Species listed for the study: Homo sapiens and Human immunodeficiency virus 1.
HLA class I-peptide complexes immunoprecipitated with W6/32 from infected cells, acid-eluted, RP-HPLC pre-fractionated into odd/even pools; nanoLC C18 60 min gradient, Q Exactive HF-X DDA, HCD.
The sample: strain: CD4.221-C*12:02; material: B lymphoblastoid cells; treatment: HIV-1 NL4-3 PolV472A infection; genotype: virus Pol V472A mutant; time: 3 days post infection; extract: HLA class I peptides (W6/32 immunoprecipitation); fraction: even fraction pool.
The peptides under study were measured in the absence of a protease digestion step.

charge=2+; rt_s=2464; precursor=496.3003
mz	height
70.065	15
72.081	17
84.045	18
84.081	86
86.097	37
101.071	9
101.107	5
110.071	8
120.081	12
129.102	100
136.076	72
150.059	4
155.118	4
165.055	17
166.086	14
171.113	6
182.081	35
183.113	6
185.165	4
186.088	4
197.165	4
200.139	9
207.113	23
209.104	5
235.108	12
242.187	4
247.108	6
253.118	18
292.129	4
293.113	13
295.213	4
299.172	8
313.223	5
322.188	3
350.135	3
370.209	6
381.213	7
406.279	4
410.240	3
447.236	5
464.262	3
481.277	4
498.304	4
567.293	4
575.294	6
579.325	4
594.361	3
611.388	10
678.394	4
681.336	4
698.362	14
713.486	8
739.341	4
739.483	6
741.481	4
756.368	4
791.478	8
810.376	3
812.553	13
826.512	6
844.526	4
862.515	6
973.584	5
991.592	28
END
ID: KAINALKSF
Confidence: 0.99
Also possible: none close
Elemental formula: C46H78N12O12 | Theoretical neutral mass: 990.5862 Da | Precursor error: -0.2 ppm | Intensity explained: 38% | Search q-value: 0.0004 | Source protein: DNA polymerase lambda (POLL, Q9UGP5) | Species: Homo sapiens | Observed mass: 990.586 Da
Annotated peaks:
84.081 → imm(K-NH3)
86.097 → imm(L/I)
101.107 → a1
120.081 → imm(F)
166.086 → y1
183.113 → b2-NH3
200.139 → b2
235.108 → y2-H2O
253.118 → y2
295.213 → b3-H2O
299.172 → internal-AIN
313.223 → b3
370.209 → internal-AINA
381.213 → y3
410.240 → b4-NH3
481.277 → b5-NH3
498.304 → b5
594.361 → b6-NH3
611.388 → b6
739.483 → b7
826.512 → b8
991.592 → precursor